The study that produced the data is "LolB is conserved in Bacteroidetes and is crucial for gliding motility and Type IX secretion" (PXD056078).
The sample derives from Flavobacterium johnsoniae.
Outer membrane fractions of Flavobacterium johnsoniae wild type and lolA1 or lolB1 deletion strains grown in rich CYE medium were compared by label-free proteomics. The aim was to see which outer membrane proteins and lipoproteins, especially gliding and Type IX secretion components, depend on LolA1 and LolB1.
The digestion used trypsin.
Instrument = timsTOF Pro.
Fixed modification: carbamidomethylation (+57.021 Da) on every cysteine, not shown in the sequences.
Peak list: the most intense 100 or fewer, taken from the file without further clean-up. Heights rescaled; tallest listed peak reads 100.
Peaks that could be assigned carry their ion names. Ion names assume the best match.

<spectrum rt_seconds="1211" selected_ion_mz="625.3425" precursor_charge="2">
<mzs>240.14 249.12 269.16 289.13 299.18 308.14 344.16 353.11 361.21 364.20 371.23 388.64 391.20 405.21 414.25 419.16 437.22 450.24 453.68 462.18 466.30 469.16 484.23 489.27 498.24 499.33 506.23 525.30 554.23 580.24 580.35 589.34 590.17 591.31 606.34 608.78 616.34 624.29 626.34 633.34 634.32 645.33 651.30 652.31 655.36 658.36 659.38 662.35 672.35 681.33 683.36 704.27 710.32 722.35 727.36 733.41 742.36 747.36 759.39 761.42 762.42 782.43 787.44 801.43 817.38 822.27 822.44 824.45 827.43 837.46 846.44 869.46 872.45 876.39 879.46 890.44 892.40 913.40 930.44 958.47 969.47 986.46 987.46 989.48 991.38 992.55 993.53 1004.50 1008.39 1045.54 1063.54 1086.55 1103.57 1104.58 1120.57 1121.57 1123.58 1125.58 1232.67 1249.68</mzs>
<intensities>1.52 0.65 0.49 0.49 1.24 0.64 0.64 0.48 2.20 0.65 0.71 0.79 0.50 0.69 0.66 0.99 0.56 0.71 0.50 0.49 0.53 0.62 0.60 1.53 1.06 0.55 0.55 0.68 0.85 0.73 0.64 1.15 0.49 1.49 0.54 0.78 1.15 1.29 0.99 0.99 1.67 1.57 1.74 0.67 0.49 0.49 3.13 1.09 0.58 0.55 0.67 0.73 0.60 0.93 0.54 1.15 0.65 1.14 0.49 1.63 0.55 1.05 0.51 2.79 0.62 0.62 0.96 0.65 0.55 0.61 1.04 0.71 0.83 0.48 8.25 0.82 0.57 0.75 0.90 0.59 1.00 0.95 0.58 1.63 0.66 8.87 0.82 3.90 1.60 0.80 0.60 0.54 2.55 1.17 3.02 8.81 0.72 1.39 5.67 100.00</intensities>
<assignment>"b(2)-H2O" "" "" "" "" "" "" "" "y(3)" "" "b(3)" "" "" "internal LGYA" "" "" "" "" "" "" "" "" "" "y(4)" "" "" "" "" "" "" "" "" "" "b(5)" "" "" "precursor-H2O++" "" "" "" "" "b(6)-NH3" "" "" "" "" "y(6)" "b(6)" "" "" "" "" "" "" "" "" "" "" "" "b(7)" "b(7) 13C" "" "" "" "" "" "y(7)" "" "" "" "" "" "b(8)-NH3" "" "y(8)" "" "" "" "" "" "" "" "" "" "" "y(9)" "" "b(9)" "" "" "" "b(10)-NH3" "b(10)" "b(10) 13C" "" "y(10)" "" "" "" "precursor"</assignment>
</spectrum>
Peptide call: KELGYAVQDVK
Match confidence: high, 99%
PTMs: none
Molecular formula: C56H92N14O18
Calculated mass: 1248.6714 Da
Error: -0.8 ppm
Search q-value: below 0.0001
Neutral mass: 1248.670 Da
Residues the ladder does not order: none